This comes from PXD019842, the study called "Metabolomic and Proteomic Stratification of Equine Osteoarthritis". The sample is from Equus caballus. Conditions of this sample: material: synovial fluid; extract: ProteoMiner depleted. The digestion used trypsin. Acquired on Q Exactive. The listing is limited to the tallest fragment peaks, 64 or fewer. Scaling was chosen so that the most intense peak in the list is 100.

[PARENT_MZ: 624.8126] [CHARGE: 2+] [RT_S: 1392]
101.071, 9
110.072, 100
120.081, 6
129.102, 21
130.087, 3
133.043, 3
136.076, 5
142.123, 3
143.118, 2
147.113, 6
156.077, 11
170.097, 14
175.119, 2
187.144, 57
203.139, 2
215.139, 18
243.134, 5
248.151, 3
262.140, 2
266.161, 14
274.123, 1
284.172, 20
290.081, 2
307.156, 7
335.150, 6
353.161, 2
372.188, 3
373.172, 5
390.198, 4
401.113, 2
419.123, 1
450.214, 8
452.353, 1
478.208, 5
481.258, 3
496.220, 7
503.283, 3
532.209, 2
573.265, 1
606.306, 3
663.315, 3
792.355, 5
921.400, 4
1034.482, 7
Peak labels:
  101.071 immonium Q
  129.102 y1-H2O
  130.087 y1-NH3
  133.043 immonium C(cam)
  147.113 y1
  187.144 a2
  215.139 b2
  262.140 y2
  372.188 y3-H2O
  373.172 y3-NH3
  390.198 y3
  401.113 int. EEC[Carbamidomethyl]-H2O
  419.123 int. EEC[Carbamidomethyl]
  503.283 y4
  532.209 int. LEEC[Carbamidomethyl]
  663.315 y5
  792.355 y6
  921.400 y7
  1034.482 y8
Proposed peptides:
#1 TILEEC[Carbamidomethyl]IQDK 0.99
Theoretical neutral mass: 1247.6068 Da
Cleavages seen: 8 of 9
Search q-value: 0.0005
From protein: Ubiquitin-associated domain-containing protein 1 (UBAC1, F7BE56)
Protein positions: 77-86
Neutral mass: 1247.611 Da
Residues the ladder does not order: T1-I2